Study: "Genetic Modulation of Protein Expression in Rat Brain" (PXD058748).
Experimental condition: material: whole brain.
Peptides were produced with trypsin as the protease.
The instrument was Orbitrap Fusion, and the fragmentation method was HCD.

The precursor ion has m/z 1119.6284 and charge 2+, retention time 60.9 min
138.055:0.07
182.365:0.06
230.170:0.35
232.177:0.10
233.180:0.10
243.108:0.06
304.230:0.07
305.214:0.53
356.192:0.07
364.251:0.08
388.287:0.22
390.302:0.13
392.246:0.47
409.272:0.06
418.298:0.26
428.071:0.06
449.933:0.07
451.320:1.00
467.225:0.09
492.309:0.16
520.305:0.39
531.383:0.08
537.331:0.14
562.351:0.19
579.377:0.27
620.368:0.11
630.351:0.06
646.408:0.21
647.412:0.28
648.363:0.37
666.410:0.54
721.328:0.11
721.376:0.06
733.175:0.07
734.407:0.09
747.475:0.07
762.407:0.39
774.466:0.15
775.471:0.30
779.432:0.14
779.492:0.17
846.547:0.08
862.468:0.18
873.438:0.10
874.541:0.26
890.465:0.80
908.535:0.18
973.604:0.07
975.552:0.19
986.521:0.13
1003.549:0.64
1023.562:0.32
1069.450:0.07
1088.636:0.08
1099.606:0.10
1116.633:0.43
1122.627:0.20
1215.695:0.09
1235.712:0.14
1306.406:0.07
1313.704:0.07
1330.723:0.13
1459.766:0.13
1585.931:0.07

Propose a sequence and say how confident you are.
{"[TMTpro]-SQQNQLLVDELSQK[TMTpro]": 0.99}

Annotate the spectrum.
m/z 451.320: y1 +K[TMTpro]
m/z 579.377: y2 +Q
m/z 666.410: y3 +S
m/z 779.492: y4 +L
m/z 908.535: y5 +E
m/z 1023.562: y6 +D
m/z 1122.627: y7 +V
m/z 1235.712: y8 +L
m/z 392.246: b1 +[TMTpro]-S
m/z 520.305: b2 +Q
m/z 648.363: b3 +Q
m/z 762.407: b4 +N
m/z 890.465: b5 +Q
m/z 1003.549: b6 +L
m/z 1116.633: b7 +L
m/z 1215.695: b8 +V
m/z 1330.723: b9 +D
m/z 1459.766: b10 +E
m/z 562.351: y2-NH3
m/z 630.351: b3-H2O
m/z 873.438: b5-NH3
m/z 986.521: b6-NH3
m/z 1099.606: b7-NH3
m/z 1313.704: b9-NH3
m/z 364.251: a1
m/z 492.309: a2
m/z 620.368: a3
m/z 734.407: a4
m/z 862.468: a5
m/z 975.552: a6
m/z 1088.636: a7
m/z 243.108: int QN
m/z 356.192: int NQL
m/z 305.214: whole tag

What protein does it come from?
Kinesin heavy chain isoform 5A (Kif5a, Q6QLM7), residues 509 to 522.

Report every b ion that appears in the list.
b1, b2, b3, b4, b5, b6, b7, b8, b9 and b10.

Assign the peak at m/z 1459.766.
mz=1459.766; ion=b10; description=the first 10 residues (SQQNQLLVDE), charge 1+

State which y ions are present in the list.
y1, y2, y3, y4, y5, y6, y7 and y8.